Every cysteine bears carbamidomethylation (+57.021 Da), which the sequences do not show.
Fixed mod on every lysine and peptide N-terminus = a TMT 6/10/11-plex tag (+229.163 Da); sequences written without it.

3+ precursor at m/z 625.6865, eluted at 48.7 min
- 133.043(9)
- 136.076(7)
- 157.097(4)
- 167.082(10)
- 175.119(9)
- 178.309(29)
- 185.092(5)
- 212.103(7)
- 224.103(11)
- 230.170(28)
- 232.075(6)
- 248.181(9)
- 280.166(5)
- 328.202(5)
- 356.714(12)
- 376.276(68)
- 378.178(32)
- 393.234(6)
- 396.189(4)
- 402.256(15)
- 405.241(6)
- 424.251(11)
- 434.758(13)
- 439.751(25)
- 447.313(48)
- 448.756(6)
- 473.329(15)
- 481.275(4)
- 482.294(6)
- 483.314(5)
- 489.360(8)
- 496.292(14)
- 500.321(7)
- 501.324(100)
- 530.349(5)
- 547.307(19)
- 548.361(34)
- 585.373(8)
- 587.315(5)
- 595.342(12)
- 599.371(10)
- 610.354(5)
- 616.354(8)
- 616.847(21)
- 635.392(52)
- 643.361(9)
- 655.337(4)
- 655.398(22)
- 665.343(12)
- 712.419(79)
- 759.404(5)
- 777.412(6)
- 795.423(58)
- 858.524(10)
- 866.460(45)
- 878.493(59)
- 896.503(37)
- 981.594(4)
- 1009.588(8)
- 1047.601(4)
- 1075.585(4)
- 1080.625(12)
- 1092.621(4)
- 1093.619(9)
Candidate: ATVPGGPSIACSTAK (0.99)
Mods: only the fixed ones
Molecular formula: C75[13C]8H141N19[15N]2O25S
Monoisotopic mass: 1874.0337 Da
Mass error: +2.1 ppm
Intensity explained: 67%
Backbone bonds with an ion: 11 of 14
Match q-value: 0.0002
Observed mass: 1874.038 Da
Order taken from the database: A1-T2, P4-G5, P7-S8
Matched peaks:
ion	m/z
imm(C(cam))	133.043
internal PS-CO	157.097
internal PS-H2O	167.082
internal PS	185.092
internal PGG	212.103
tag ion	230.170
internal AC	232.075
y1	376.276
internal PGGPS	396.189
b2	402.256
y2	447.313
a3	473.329
y7-H2O^2	481.275
b3-H2O	483.314
b3	501.324
y3-H2O	530.349
y3	548.361
y4	635.392
b5	655.398
b6	712.419
y5-H2O	777.412
y5	795.423
y6	866.460
b8-H2O	878.493
b8	896.503
a9	981.594
b9	1009.588
b10	1080.625

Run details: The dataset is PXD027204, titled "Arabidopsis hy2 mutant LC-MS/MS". Source species: Arabidopsis thaliana. Conditions of this sample: strain: Col-4; material: seedlings; genotype: wild type; medium: half-strength Murashige and Skoog, 1% sucrose, agar; fraction: 5. Cleaved with trypsin. The spectra come from Orbitrap Fusion Lumos, and fragmentation was by HCD.